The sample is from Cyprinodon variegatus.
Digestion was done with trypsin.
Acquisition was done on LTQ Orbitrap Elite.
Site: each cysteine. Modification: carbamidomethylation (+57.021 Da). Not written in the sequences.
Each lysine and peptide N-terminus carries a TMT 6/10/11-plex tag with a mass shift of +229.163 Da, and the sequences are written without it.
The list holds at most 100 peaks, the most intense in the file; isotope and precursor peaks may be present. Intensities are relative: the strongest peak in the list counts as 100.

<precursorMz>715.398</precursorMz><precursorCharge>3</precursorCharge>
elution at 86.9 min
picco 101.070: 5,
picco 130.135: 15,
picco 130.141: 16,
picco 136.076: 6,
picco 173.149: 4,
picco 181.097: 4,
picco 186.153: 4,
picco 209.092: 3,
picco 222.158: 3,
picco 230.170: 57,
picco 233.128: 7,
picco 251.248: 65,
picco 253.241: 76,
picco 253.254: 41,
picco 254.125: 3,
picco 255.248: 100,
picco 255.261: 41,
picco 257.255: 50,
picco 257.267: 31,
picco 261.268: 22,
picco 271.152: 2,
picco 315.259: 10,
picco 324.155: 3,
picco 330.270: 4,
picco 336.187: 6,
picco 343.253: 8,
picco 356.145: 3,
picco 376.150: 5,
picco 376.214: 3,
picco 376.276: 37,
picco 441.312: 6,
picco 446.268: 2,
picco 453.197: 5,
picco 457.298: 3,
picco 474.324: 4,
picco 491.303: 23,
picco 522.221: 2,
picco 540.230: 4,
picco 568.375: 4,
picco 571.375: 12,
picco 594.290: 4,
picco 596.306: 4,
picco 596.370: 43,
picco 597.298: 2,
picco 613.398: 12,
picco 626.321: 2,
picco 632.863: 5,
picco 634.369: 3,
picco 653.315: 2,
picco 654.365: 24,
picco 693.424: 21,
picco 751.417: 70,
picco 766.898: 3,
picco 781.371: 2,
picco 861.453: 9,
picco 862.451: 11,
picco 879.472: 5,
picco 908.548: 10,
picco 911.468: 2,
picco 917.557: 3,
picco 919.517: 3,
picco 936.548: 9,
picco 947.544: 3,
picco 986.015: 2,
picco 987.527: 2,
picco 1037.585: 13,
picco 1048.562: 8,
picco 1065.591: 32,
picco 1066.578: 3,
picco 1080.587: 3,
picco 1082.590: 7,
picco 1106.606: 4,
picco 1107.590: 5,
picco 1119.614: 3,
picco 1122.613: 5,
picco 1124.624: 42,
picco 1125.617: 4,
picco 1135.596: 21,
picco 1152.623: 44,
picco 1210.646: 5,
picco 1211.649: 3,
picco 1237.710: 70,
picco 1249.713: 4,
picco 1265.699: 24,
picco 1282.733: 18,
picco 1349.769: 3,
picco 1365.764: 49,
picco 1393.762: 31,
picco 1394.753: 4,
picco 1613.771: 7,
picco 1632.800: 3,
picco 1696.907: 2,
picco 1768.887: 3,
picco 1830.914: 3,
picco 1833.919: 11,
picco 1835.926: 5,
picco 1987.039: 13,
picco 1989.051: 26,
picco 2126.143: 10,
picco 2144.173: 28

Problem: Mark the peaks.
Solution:
101.070	Q immonium
130.135	reporter
130.141	reporter
136.076	Y immonium
230.170	whole tag
315.259	a1
324.155	int. PPE
343.253	b1
356.145	int. PEE
376.150	int. PYD
376.214	y4++
376.276	y1
453.197	int. PPEE
457.298	b2
491.303	y2
540.230	int. PPEES
596.306	y8-NH3++
596.370	b3-NH3
613.398	b3
653.315	int. PPEESI
654.365	y3
693.424	b4-NH3
751.417	y4
862.451	y5-NH3
879.472	y5
908.548	a6
919.517	b6-NH3
936.548	b6
1048.562	b7-NH3
1065.591	b7
1124.624	a8
1135.596	b8-NH3
1152.623	b8
1237.710	a9
1265.699	b9
1365.764	a10
1393.762	b10
1394.753	b10 M+1
1768.887	b13
2144.173	prec

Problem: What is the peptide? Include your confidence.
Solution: INRPPEESIQPYDK
Confidence: 99%

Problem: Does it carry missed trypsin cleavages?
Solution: No missed cleavages.

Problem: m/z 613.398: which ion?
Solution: Peak m/z 613.398 -> b3: the first 3 residues (INR), charge 1+.

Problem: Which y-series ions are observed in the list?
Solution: y1, y2, y3, y4 and y5.